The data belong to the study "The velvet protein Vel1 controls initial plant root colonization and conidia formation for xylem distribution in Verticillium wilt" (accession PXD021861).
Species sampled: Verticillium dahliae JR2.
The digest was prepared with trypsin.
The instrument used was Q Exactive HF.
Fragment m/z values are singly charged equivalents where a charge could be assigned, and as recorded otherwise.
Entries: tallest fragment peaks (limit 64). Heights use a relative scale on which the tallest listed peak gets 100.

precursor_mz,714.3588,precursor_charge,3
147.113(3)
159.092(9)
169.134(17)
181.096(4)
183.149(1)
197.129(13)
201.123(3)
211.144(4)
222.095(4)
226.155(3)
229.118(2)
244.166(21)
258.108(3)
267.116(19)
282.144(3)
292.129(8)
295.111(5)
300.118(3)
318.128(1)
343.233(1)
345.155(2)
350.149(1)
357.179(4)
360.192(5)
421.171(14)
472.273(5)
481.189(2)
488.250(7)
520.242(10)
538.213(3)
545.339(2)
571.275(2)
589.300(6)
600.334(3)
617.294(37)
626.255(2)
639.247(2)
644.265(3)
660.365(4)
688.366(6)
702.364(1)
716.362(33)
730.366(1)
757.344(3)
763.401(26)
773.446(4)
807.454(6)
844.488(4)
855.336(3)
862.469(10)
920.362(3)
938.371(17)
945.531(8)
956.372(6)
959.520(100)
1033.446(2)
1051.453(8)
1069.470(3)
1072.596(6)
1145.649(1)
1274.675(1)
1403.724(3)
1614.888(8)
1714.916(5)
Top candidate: MYWGTSETLLPVYQEVPK
Confidence: 0.99
PTMs: none
Chemical formula: C100H149N21O29S
Explained intensity: 83%
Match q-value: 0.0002
Taxon: Verticillium dahliae
Observed mass: 2140.055 Da
Fragment matches: 147.113 y1, 244.166 y2, 343.233 y3, 472.273 y4, 600.334 y5, 763.401 y6, 862.469 y7, 959.520 y8, 1072.596 y9, 295.111 b2, 481.189 b3, 538.213 b4, 639.247 b5, 855.336 b7, 956.372 b8, 1069.470 b9, 226.155 y2-H2O, 938.371 b8-H2O, 1051.453 b9-H2O, 267.116 a2, 169.134 PV-CO internal, 183.149 LP-CO internal, 197.129 PV internal, 201.123 EV-CO internal, 211.144 LP internal, 229.118 EV internal, 258.108 QE internal, 292.129 YQ internal, 300.118 TSE-H2O internal, 318.128 TSE internal, 345.155 WGT internal, 350.149 YW internal, 357.179 QEV internal, 360.192 PVY internal, 421.171 YQE internal, 488.250 PVYQ internal, 520.242 VYQE internal, 617.294 PVYQE internal, 716.362 PVYQEV internal, 159.092 imm W